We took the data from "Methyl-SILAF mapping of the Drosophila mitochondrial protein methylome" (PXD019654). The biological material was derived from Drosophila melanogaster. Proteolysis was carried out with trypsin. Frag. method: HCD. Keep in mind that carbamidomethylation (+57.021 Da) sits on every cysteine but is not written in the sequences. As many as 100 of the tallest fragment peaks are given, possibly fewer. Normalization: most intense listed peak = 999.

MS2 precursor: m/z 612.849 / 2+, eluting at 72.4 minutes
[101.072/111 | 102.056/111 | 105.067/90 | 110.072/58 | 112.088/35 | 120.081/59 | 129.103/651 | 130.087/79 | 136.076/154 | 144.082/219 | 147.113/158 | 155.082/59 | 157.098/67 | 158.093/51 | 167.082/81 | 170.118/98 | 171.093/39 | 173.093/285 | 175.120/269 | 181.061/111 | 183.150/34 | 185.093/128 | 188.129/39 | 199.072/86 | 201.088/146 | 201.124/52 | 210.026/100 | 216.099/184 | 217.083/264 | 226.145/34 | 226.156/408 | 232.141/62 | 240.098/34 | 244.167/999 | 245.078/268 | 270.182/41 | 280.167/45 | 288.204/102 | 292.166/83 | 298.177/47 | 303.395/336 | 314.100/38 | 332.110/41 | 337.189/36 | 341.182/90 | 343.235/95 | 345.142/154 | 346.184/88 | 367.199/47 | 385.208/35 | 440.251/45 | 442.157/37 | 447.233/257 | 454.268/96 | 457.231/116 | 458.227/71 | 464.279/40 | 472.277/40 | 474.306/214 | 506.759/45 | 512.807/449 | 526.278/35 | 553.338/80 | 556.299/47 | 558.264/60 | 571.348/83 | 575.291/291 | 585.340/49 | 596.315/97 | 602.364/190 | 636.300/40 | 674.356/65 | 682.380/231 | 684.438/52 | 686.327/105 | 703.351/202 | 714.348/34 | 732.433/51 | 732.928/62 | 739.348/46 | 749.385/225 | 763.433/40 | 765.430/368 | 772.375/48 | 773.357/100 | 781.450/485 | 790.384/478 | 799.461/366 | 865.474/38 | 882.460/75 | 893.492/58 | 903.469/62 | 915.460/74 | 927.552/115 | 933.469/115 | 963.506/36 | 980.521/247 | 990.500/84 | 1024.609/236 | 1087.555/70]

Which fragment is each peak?
y(1)	147.113
y(2)	244.167
y(3)	343.235
y(4)	472.277
y(5)	571.348
y(6)	684.438
y(7)	799.461
y(8)	927.552
y(8)²⁺	464.279
y(9)	1024.609
y(9)²⁺	512.807
b(2)	201.088
b(8)	882.460
y(1)-H2O	129.103
y(1)-NH3	130.087
y(2)-H2O	226.156
y(4)-H2O	454.268
y(5)-H2O	553.338
y(7)-H2O	781.450
a(2)	173.093
PKD internal	341.182
DIVE internal	457.231
PKDIVE internal	682.380
imm. E	102.056

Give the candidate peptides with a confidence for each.
AEPKDIVEVPK
Match probability: 99%
Likely co-fragmented peptide: YKSEQLPSISQQTNGR [z=3] - y(1) 175.120, y(2) 232.141, b(2) 292.166, y(3) 346.184, y(4) 447.233, y(5) 575.291, b(5) 636.300, y(6) 703.351, b(6) 749.385, y(7) 790.384, y(8) 903.469, b(8) 933.469, y(9) 990.500, y(10) 1087.555